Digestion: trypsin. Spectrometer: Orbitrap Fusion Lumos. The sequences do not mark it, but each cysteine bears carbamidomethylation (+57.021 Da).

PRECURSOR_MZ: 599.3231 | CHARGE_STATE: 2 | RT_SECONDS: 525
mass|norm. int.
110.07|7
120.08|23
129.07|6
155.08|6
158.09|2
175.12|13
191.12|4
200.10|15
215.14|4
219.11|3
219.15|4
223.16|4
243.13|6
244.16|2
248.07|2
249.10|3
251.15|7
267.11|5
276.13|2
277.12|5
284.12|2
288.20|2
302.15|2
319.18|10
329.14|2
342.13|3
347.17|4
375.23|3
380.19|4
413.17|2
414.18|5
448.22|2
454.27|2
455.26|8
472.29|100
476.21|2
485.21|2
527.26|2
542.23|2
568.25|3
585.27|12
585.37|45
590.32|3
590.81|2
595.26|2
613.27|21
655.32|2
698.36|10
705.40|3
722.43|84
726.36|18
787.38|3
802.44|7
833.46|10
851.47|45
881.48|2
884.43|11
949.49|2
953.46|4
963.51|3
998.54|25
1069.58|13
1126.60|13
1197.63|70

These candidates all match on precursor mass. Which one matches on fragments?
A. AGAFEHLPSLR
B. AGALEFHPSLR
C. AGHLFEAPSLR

Option A: AGAFEHLPSLR.

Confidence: confident
Ions assigned: 110.07 [imm. H]; 120.08 [imm. F]; 129.07 [b2]; 158.09 [y1-NH3]; 175.12 [y1]; 191.12 [int. AF-CO]; 200.10 [b3]; 219.11 [int. AF]; 223.16 [int. HL-CO]; 249.10 [int. EH-H2O]; 251.15 [int. HL]; 267.11 [int. EH]; 276.13 [int. GAF]; 277.12 [int. FE]; 288.20 [y2]; 319.18 [a4]; 347.17 [b4]; 375.23 [y3]; 380.19 [int. EHL]; 414.18 [int. FEH]; 448.22 [a5]; 454.27 [y4-H2O]; 455.26 [y4-NH3]; 472.29 [y4]; 476.21 [b5]; 485.21 [int. AFEH]; 527.26 [int. FEHL]; 585.27 [a6]; 585.37 [y5]; 590.32 [p-H2O++]; 590.81 [p-NH3++]; 595.26 [b6-H2O]; 613.27 [b6]; 698.36 [a7]; 705.40 [y6-NH3]; 722.43 [y6]; 726.36 [b7]; 833.46 [y7-H2O]; 851.47 [y7]; 998.54 [y8]; 1069.58 [y9]; 1126.60 [y10]; 1197.63 [p]